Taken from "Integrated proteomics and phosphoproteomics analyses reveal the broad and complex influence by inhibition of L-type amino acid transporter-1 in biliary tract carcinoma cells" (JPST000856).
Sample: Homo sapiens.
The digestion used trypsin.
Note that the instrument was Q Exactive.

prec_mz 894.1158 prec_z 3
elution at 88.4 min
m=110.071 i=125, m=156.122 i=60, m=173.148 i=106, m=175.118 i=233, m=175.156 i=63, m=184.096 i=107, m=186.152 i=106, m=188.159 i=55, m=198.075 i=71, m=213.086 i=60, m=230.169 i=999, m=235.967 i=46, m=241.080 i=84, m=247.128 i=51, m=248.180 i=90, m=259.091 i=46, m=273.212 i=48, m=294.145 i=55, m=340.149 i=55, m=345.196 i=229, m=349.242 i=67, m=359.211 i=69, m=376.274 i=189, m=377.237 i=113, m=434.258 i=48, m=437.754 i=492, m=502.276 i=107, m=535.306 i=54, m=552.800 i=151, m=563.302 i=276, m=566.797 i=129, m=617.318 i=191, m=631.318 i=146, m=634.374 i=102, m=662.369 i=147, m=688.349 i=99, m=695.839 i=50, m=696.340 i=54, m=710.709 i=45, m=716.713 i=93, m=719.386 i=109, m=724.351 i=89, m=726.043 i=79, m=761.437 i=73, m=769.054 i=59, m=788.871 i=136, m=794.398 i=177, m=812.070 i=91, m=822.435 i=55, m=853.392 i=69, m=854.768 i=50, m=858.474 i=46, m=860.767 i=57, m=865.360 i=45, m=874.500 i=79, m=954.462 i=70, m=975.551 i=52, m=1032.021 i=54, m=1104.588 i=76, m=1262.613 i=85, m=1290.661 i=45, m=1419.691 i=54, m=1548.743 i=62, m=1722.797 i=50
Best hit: (+229.16)-DK(+229.16)GDEEEEGEEK(+100.02)LEEK(+229.16) - 80%; else something else - 20%
What each peak is: intact tag (230.169), b4^2 (437.754), b1 (345.196), y7^2 (617.318), y1 (376.274), y6^2 (552.800), b7^2 (631.318), b10^2 (788.871), b6^2 (566.797), b5^2 (502.276), b9^2 (724.351), b4 (874.500), y6 (1104.588), b11^2 (853.392), y10 (1548.743), b8^2 isotope (696.340), y9 (1419.691), y5 (975.551), b8^2 (695.839), y8 (1290.661)